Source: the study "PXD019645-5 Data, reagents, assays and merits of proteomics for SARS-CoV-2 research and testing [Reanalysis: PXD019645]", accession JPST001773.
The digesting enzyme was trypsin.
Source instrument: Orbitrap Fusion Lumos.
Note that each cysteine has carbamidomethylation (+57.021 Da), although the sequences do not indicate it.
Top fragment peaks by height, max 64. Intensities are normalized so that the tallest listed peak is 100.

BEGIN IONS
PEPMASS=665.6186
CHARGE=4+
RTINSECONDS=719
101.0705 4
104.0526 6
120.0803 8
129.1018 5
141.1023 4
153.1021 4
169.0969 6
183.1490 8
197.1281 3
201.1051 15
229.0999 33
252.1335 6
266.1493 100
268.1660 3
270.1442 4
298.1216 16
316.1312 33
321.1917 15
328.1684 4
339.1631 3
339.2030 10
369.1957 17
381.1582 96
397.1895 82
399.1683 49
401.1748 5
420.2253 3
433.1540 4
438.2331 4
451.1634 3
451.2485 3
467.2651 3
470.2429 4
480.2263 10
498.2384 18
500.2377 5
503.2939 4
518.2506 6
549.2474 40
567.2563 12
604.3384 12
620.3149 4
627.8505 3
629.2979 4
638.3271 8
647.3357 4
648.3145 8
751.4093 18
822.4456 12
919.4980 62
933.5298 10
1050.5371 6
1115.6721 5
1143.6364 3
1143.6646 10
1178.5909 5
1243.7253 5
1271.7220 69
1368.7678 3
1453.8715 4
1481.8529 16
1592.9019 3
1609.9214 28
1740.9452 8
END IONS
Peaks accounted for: y4 = 503.2939 | y5 +T = 604.3384 | y6 +F = 751.4093 | y7 +A = 822.4456 | y8 +P = 919.4980 | y9 +M = 1050.5371 | y10 +Q = 1178.5909 | b8 = 933.5298 | b8++ = 467.2651 | b10 +PI = 1143.6646 | b11 +Q = 1271.7220 | b12 +P = 1368.7678 | b13 +I = 1481.8529 | b14 +Q = 1609.9214 | b15 +M = 1740.9452 | y8-H2O++ = 451.2485 | b11-NH3++ = 627.8505 | b14-NH3 = 1592.9019 | a10 = 1115.6721 | a11 = 1243.7253 | a13 = 1453.8715 | internal-PIQ = 339.2030 | internal-PIQM = 470.2429 | internal-PIQMPA = 638.3271 | imm(Q) = 101.0705 | imm(M) = 104.0526 | imm(F) = 120.0803
Leading candidate: KPVFQPVHPIQPIQMPAFTTVQR - very high
PTMs: none
Stretches of unproven order: K1-H8, P9-I10, T20-R23